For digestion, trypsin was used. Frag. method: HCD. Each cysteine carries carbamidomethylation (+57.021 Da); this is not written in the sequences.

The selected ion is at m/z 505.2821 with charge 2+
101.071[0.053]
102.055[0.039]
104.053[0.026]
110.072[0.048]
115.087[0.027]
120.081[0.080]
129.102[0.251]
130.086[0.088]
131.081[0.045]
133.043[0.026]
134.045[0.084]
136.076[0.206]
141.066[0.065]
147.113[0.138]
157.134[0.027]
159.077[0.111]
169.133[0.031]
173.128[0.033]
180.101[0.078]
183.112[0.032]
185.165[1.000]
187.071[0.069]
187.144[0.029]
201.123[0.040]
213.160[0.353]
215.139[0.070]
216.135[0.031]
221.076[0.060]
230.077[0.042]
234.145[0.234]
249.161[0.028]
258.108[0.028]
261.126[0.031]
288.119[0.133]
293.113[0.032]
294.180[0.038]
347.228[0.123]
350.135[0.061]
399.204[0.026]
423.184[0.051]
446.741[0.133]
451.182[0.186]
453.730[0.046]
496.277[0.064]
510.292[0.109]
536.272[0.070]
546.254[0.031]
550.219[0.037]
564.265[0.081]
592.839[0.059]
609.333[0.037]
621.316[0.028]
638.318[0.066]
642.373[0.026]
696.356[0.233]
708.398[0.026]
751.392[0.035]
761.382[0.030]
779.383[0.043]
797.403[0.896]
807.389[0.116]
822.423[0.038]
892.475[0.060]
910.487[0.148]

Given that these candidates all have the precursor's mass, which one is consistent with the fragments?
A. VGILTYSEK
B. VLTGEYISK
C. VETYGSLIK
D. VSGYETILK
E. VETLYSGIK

B
Tally of matched b and y ions: 2 for A, 9 for B, 2 for C, 2 for D and 2 for E.

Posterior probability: 99%
Assigned peaks: 147.113: y1, 234.145: y2, 347.228: y3, 510.292: y4, 696.356: y6, 797.403: y7, 399.204: y7(2+), 910.487: y8, 213.160: b2, 129.102: y1-H2O, 130.086: y1-NH3, 216.135: y2-H2O, 892.475: y8-H2O, 446.741: y8-H2O(2+), 185.165: a2, 496.277: parent-H2O(2+), 131.081: internal-TG-CO, 141.066: internal-TG-H2O, 159.077: internal-TG, 173.128: internal-IS-CO, 183.112: internal-IS-H2O, 187.071: internal-GE, 187.144: internal-LT-CO, 201.123: internal-IS, 215.139: internal-LT, 288.119: internal-TGE, 293.113: internal-EY, 350.135: internal-GEY, 451.182: internal-TGEY, 102.055: Imm-E, 136.076: Imm-Y